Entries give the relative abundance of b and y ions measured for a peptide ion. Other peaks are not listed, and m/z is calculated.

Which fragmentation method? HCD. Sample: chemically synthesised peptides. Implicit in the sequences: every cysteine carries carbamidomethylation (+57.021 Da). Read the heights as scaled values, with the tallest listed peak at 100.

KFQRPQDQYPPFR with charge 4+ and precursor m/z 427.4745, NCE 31
419.240 100 (y3),
516.293 64 (y4),
514.767 57 (b8++),
175.119 41 (y1),
450.738 28 (b7++),
596.299 18 (b9++),
258.650 17 (y4++),
900.469 10 (b7),
322.187 7 (y2),
1028.527 6 (b8),
393.224 3 (b6++),
560.330 3 (b4),
210.124 3 (y3++),
679.356 3 (y5),
276.171 2 (b2),
430.219 1 (b10+++)

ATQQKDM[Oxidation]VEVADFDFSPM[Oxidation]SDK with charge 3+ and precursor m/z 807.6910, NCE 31
593.260 100 (y5),
680.292 83 (y6),
942.387 80 (y8),
524.242 62 (b9++),
827.360 58 (y7),
1047.478 55 (b9),
1204.483 50 (y10),
1275.520 46 (y11),
1089.456 44 (y9),
918.435 32 (b8),
410.187 26 (b7++),
147.113 23 (y1),
819.367 22 (b7),
173.092 21 (b2),
573.777 19 (b10++),
429.209 18 (b4),
1146.546 17 (b10),
349.172 14 (y3),
459.721 14 (b8++),
672.331 11 (b6),
1332.610 11 (b12),
545.232 9 (y9++)

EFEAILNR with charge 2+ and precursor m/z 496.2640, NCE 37
402.246 100 (y3),
586.367 96 (y5),
715.410 76 (y6),
515.330 65 (y4),
175.119 36 (y1),
289.162 29 (y2),
277.118 14 (b2),
862.478 4 (y7),
406.161 4 (b3),
258.169 2 (y4++),
477.198 1 (b4)

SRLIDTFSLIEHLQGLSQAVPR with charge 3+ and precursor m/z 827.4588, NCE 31
827.452 100 (b14++),
827.473 100 (y8),
955.532 14 (y9),
706.880 10 (b12++),
1275.694 8 (b11),
1068.616 6 (y10),
763.422 6 (b13++),
272.172 6 (y2),
603.341 5 (y11++),
1033.568 5 (b9),
585.336 4 (b5),
1146.652 3 (b10),
657.368 3 (y6),
175.119 2 (y1),
1055.568 2 (b19++),
667.862 2 (y12++),
1334.718 2 (y12),
1105.102 2 (b20++),
920.484 2 (b8),
1205.675 2 (y11),
948.521 2 (y17++),
912.504 2 (b16++),
855.962 1 (b15++),
770.452 1 (y7),
442.277 1 (y4),
570.336 1 (y5),
897.997 1 (y16++),
1006.034 1 (y18++),
573.830 1 (b10++),
460.745 1 (b8++),
956.020 1 (b17++),
638.351 1 (b11++),
724.404 1 (y13++),
517.287 1 (b9++),
244.140 1 (b2)

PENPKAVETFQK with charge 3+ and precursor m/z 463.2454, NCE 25
645.838 100 (y11++),
581.317 97 (y10++),
652.330 76 (y5),
524.295 65 (y9++),
341.146 61 (b3),
822.436 61 (y7),
227.103 56 (b2),
751.398 56 (y6),
523.287 51 (y4),
368.703 49 (b7++),
147.113 45 (y1),
319.169 41 (b6++),
637.330 40 (b6),
283.650 39 (b5++),
566.293 32 (b5),
483.748 22 (b9++),
433.224 18 (b8++),
621.312 18 (b11++),
422.240 16 (y3),
275.171 14 (y2),
376.203 14 (y6++),
557.282 13 (b10++),
475.769 13 (y8++),
438.198 13 (b4),
411.721 7 (y7++),
966.489 7 (b9),
1113.557 7 (b10),
865.441 6 (b8),
950.531 5 (y8)

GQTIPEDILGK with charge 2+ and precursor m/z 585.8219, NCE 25
771.425 100 (y7),
985.556 22 (y9),
287.135 21 (b3),
186.087 17 (b2),
884.509 10 (y8),
386.216 7 (y7++),
400.219 6 (b4),
204.134 2 (y2),
317.218 2 (y3),
545.329 2 (y5),
430.302 2 (y4),
442.758 1 (y8++),
674.372 1 (y6),
147.113 1 (y1),
493.282 1 (y9++),
557.311 1 (y10++),
854.425 1 (b8),
1024.531 1 (b10)

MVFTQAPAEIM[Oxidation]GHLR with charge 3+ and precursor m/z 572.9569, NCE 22
743.877 100 (y13++),
231.116 38 (b2),
670.343 38 (y12++),
555.790 29 (y10++),
520.271 26 (y9++),
619.819 19 (y11++),
1039.535 17 (y9),
793.411 11 (y14++),
378.185 10 (b3),
479.232 4 (b4),
742.403 3 (y6),
678.328 3 (b6),
1110.572 3 (y10),
629.319 2 (y5),
482.283 2 (y4),
871.445 1 (y7),
607.291 1 (b5),
175.119 1 (y1)

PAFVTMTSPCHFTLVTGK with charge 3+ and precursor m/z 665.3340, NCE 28
790.384 100 (y14++),
169.097 82 (b2),
913.452 69 (y16++),
316.166 68 (b3),
839.918 45 (y15++),
948.971 35 (y17++),
580.300 34 (y10++),
305.182 33 (y3),
739.860 31 (y13++),
674.340 26 (y12++),
1159.593 24 (y10),
415.234 24 (b4),
623.816 18 (y11++),
204.134 17 (y2),
765.451 12 (y7),
618.382 10 (y6),
516.282 10 (b5),
902.509 9 (y8),
404.250 9 (y4),
1246.625 8 (y11),
1347.673 8 (y12),
147.113 6 (y1),
451.758 6 (y8++),
647.322 5 (b6),
739.334 4 (b13++),
615.276 4 (b11++),
795.876 3 (b14++),
517.334 3 (y5),
748.370 3 (b7),
1062.540 3 (y9),
895.934 2 (b16++),
688.810 2 (b12++),
1478.713 2 (y13),
835.402 2 (b8),
531.774 2 (y9++),
1579.761 2 (y14)

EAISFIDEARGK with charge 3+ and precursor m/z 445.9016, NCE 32
675.342 100 (y6),
788.426 54 (y7),
560.315 28 (y5),
147.113 27 (y1),
511.767 27 (y9++),
394.717 24 (y7++),
431.272 21 (y4),
468.251 14 (y8++),
1022.527 10 (y9),
201.087 8 (b2),
935.495 6 (y8),
338.175 6 (y6++),
204.134 5 (y2),
568.309 4 (y10++),
280.661 2 (y5++),
360.235 2 (y3)

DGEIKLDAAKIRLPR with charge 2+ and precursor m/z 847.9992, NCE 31
790.486 100 (y14++),
302.098 50 (b3),
175.119 48 (y1),
924.610 41 (y8),
462.809 37 (y8++),
771.388 34 (b7),
697.454 26 (y12++),
640.912 16 (y11++),
272.172 16 (y2),
656.361 16 (b6),
415.182 15 (b4),
385.256 10 (y3),
1039.637 8 (y9),
1152.721 7 (y10),
173.056 5 (b2),
543.277 4 (b5),
541.357 4 (y4),
853.573 3 (y7),
1280.816 3 (y11),
761.975 3 (y13++),
576.864 3 (y10++)

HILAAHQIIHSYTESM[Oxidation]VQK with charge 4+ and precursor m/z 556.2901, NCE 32
442.759 100 (b8++),
251.150 84 (b2),
386.217 78 (b7++),
743.402 72 (b13++),
838.398 70 (y7),
147.113 69 (y1),
506.309 68 (b5),
378.889 58 (b10+++),
499.301 54 (b9++),
608.307 54 (y5),
407.900 46 (b11+++),
322.187 22 (b6++),
997.594 21 (b9),
851.439 20 (b15++),
737.350 18 (y6),
538.951 17 (b14+++),
1088.493 17 (y9),
611.346 16 (b11++),
275.171 16 (y2),
567.830 15 (b10++),
643.367 14 (b6),
495.937 12 (b13+++),
884.510 12 (b8),
726.364 12 (y12++),
567.962 11 (b15+++)

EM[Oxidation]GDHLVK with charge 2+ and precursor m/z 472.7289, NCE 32
147.113 100 (y1),
668.373 57 (y6),
246.181 37 (y2),
496.324 20 (y4),
359.265 14 (y3),
408.208 11 (y7++),
699.277 8 (b6),
586.193 8 (b5),
334.690 6 (y6++),
815.408 3 (y7),
277.085 3 (b2),
798.345 2 (b7),
293.600 2 (b5++),
248.666 2 (y4++)

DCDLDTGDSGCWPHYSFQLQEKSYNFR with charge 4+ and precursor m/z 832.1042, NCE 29
391.092 100 (b3),
972.474 92 (y15++),
941.414 67 (y23+++),
903.071 57 (y22+++),
869.389 53 (y21+++),
276.065 48 (b2),
812.039 38 (y19+++),
814.421 32 (y6),
923.947 20 (y14++),
686.326 18 (y5),
855.418 17 (y13++),
1071.522 16 (y8),
943.463 16 (y7),
1017.451 15 (y25+++),
504.176 14 (b4),
1065.513 12 (y16++),
1303.579 11 (y21++),
850.382 11 (y20+++),
1174.039 11 (y18++),
773.886 11 (y12++),
979.108 10 (y24+++),
619.203 10 (b5),
175.119 10 (y1),
300.150 10 (y4++),
1145.529 8 (y17++),
783.029 8 (y18+++),
1217.555 7 (y19++),
592.807 7 (y9++),
616.301 7 (y14+++),
730.370 6 (y11++),
648.651 5 (y15+++),
536.265 4 (y8++)

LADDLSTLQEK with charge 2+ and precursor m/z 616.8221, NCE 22
1048.516 100 (y9),
705.378 90 (y6),
185.128 67 (b2),
415.182 33 (b4),
528.266 30 (b5),
1119.553 26 (y10),
618.346 25 (y5),
818.462 24 (y7),
933.489 21 (y8),
300.155 20 (b3),
404.214 16 (y3),
517.298 12 (y4),
276.155 11 (y2),
615.298 7 (b6),
560.280 6 (y10++),
147.113 6 (y1),
524.761 5 (y9++),
829.430 4 (b8),
716.346 4 (b7),
957.489 4 (b9),
1086.531 3 (b10),
409.735 1 (y7++)